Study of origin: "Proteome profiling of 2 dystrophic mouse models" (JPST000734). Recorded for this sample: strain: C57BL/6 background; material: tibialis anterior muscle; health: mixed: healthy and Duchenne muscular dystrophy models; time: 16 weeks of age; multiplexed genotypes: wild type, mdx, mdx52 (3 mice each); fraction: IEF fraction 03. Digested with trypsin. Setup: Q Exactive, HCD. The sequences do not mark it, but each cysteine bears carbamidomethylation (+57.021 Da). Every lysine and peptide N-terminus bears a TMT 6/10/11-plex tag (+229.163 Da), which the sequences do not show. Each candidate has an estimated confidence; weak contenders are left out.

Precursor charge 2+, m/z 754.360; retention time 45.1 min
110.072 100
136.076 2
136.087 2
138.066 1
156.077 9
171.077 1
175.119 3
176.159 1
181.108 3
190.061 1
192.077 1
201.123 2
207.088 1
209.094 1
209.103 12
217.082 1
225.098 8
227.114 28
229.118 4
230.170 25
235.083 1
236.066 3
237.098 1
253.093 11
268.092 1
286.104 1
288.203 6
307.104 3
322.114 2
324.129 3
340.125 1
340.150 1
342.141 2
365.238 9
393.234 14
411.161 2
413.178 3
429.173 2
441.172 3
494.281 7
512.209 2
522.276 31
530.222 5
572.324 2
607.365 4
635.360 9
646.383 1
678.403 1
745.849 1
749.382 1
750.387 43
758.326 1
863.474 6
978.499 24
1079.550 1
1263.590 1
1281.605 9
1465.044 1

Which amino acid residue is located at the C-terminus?
Alanine (A).

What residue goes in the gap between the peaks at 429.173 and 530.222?
They sit 101.049 apart, and that matches threonine (T) (residue mass 101.048).

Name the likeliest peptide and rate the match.
YEIDLDTSDHA 0.99

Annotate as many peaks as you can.
y2 +HA: 227.114
y3 +D: 342.141
y4 +S: 429.173
y5 +T: 530.222
y7 +LD: 758.326
b1 +Y: 393.234
b2 +E: 522.276
b3 +I: 635.360
b4 +D: 750.387
b5 +L: 863.474
b6 +D: 978.499
b7 +T: 1079.550
b9 +SD: 1281.605
y2-H2O: 209.103
y3-H2O: 324.129
y4-H2O: 411.161
y5-H2O: 512.209
b9-H2O: 1263.590
a1: 365.238
a2: 494.281
a3: 607.365
precursor-NH3^2+: 745.849
int. ID-CO: 201.123
int. DT: 217.082
int. DH-CO: 225.098
int. ID: 229.118
int. DH: 253.093
int. SDH-H2O: 322.114
int. SDH: 340.125
int. TSDH: 441.172
imm(H): 110.072
imm(Y): 136.076
whole tag: 230.170

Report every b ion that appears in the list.
b1, b2, b3, b4, b5, b6, b7 and b9.

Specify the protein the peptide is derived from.
ATP-dependent 6-phosphofructokinase, muscle type (Pfkm, P47857), residues 755 to 765.

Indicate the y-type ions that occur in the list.
y2, y3, y4, y5 and y7.